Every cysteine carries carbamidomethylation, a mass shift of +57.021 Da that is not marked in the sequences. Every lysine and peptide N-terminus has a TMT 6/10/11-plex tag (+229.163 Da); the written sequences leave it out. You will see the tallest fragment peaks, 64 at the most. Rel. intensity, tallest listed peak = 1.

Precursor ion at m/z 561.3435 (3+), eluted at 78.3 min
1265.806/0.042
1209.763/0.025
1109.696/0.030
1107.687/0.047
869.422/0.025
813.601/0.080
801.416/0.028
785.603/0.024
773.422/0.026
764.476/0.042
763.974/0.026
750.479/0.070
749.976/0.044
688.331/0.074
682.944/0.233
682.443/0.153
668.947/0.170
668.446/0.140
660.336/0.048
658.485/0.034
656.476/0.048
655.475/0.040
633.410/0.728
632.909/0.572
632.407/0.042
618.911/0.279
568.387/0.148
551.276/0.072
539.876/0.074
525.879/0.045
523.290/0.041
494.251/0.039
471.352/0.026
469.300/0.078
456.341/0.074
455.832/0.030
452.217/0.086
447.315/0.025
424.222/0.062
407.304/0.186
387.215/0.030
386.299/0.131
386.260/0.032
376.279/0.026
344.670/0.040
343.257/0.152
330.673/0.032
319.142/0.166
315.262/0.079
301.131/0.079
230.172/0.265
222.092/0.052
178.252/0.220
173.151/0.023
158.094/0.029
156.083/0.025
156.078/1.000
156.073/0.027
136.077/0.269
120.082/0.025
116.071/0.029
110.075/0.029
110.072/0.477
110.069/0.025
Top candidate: IIKPPAGEVYH (99%)
Elemental formula: C74[13C]8H130N16[15N]2O19
Theoretical neutral mass: 1680.9969 Da
Bonds covered: 9 of 10
From protein: NADH-quinone oxidoreductase subunit D (nuoD, Q24UB8)
Taxon: Desulfitobacterium hafniense
Neutral mass: 1681.009 Da
Residues the ladder does not order: P5-A6
Annotated peaks: 110.072 [immonium H]; 136.077 [immonium Y]; 156.078 [y1]; 230.172 [cleaved tag]; 301.131 [y2-H2O]; 315.262 [a1]; 319.142 [y2]; 343.257 [b1]; 407.304 [b3++]; 447.315 [b4-NH3++]; 452.217 [int PPAGE]; 455.832 [b4++]; 456.341 [b2]; 471.352 [int IK]; 539.876 [b6++]; 568.387 [b7++]; 632.909 [b8++]; 633.410 [b8++ M+1]; 682.443 [b9++]; 682.944 [b9++ M+1]; 763.974 [b10++]; 764.476 [b10++ M+1]; 785.603 [a3]; 813.601 [b3]; 869.422 [y8]

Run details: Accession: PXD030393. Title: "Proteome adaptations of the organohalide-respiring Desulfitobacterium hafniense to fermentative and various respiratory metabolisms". Derived from Desulfitobacterium hafniense DCB-2. Conditions of this sample: strain: DCB-2; material: cells; extract: OFF-Gel peptide fraction; fraction: 10. The digestion used trypsin. The mass spectrometer used was Orbitrap Fusion Lumos, with HCD as the fragmentation method.